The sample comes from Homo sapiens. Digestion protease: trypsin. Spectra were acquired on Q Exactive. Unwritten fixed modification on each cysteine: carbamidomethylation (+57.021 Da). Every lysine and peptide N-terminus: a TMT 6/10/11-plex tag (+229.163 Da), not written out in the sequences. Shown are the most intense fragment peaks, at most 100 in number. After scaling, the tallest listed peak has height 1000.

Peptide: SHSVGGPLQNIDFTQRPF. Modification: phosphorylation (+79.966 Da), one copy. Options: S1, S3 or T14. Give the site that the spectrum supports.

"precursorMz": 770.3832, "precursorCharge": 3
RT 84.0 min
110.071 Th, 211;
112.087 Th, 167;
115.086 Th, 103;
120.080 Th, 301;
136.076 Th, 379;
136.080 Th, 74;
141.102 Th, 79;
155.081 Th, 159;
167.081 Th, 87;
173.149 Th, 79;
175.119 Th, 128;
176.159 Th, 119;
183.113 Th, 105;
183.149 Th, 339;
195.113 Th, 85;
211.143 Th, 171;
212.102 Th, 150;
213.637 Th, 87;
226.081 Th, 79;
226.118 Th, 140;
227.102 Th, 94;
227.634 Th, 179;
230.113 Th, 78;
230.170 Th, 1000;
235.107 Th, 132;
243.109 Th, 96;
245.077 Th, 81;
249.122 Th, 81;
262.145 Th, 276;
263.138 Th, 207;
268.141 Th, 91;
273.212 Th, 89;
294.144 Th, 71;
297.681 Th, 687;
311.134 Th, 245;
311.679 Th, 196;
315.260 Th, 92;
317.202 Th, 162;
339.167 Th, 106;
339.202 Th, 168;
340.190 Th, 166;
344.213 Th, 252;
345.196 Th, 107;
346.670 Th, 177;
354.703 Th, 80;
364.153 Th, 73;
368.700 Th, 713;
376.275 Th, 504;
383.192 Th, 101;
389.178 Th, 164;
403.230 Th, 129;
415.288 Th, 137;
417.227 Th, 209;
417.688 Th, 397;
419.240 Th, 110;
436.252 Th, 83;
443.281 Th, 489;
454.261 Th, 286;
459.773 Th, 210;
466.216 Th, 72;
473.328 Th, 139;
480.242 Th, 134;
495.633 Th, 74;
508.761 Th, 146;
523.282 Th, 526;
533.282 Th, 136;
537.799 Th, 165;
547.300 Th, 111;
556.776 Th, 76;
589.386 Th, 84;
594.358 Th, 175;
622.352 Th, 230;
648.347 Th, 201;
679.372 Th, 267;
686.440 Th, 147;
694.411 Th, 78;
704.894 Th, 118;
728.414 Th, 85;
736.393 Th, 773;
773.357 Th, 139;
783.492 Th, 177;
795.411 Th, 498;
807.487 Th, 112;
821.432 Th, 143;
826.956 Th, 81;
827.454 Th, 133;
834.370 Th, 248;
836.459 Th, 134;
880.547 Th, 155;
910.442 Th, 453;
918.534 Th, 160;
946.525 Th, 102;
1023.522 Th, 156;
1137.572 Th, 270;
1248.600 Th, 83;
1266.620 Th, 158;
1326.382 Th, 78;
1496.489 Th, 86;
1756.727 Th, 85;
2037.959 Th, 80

On the basis of b2++ at 227.634, b1 at 317.202 and b2 at 454.261, the site that fits is S3, not S1. Localization to S3 is in line with b6++ at 417.688, y6 at 795.411 and y7 at 910.442; localization to T14 is not. Assigned site S3: SHS[Phospho]VGGPLQNIDFTQRPF.

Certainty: near certain, 99%
Explained peaks:
- 263.138: y2
- 419.240: y3
- 547.300: y4
- 648.347: y5
- 795.411: y6
- 910.442: y7
- 1023.522: y8
- 1137.572: y9
- 317.202: b1
- 454.261: b2
- 227.634: b2++
- 311.134: b3++
- 389.178: b5++
- 834.370: b6
- 417.688: b6++
- 466.216: b7++
- 1248.600: y10-NH3
- 436.252: b2-H2O
- 523.282: b3-H3PO4
- 262.145: b3-H3PO4++
- 622.352: b4-H3PO4
- 311.679: b4-H3PO4++
- 679.372: b5-H3PO4
- 340.190: b5-H3PO4++
- 736.393: b6-H3PO4
- 368.700: b6-H3PO4++
- 417.227: b7-H3PO4++
- 946.525: b8-H3PO4
- 537.799: b9-H3PO4++
- 155.081: int GP
- 183.149: int PL-CO
- 211.143: int PL
- 212.102: int GGP
- 230.113: int TQ
- 243.109: int QN
- 249.122: int FT
- 339.202: int PLQ
- 364.153: int DFT
- 533.282: int FTQR
- 110.071: imm(H)
- 112.087: imm(R-NH3)
- 120.080: imm(F)
- 230.170: intact tag